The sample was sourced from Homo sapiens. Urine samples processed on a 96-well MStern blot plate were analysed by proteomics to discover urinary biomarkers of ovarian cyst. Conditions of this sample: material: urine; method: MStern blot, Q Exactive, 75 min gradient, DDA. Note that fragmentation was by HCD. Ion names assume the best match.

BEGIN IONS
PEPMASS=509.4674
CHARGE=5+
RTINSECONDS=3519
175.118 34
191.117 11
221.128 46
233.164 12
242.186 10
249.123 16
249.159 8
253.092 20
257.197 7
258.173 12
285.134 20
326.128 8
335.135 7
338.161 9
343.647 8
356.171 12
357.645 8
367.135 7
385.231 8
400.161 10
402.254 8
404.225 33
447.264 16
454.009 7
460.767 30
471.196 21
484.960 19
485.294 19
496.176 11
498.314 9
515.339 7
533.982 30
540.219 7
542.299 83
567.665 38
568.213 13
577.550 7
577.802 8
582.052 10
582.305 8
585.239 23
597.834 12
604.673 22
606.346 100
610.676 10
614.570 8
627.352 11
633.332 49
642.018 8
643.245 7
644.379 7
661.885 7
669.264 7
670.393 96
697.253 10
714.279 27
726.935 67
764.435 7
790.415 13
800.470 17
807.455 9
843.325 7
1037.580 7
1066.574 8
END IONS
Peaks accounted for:
175.118: y1 +R
402.254: y3 +AR
515.339: y4 +I
258.173: y4++
644.379: y5 +E
404.225: y6++ +Y
460.767: y7++ +L
542.299: y8++ +Y
606.346: y9++ +K
670.393: y10++ +K
447.264: y10+++
726.935: y11++ +L
484.960: y11+++
800.470: y12++ +F
533.982: y12+++
567.665: y13+++ +T
610.676: y14+++ +E
356.171: b3 +AFH
471.196: b4 +D
585.239: b5 +N
714.279: b6 +E
357.645: b6++
843.325: b7 +E
385.231: y3-NH3
498.314: y4-NH3
627.352: y5-NH3
1066.574: y8-NH3
597.834: y9-NH3++
661.885: y10-NH3++
338.161: b3-H2O
568.213: b5-NH3
697.253: b6-NH3
191.117: a2
221.128: int(TF-CO)
242.186: int(LK)
249.123: int(TF)
253.092: int(HD)
257.197: int(KK)
285.134: int(FH)
367.135: int(HDN)
400.161: int(FHD)
496.176: int(HDNE)
485.294: y11+++ M+1
Assignment: AFHDNEETFLKKYLYEIARR
Posterior probability: 99%
Modified residues: none | Chemical formula: C117H175N31O33 | Calculated monoisotopic mass: 2542.2969 Da | Precursor mass error: +1.5 ppm | Intensity explained: 81% | Bonds covered: 16 of 19 | Protein's organism: Homo sapiens | Precursor neutral mass: 2542.301 Da | Order not shown by the fragments: A1-H3, A18-R19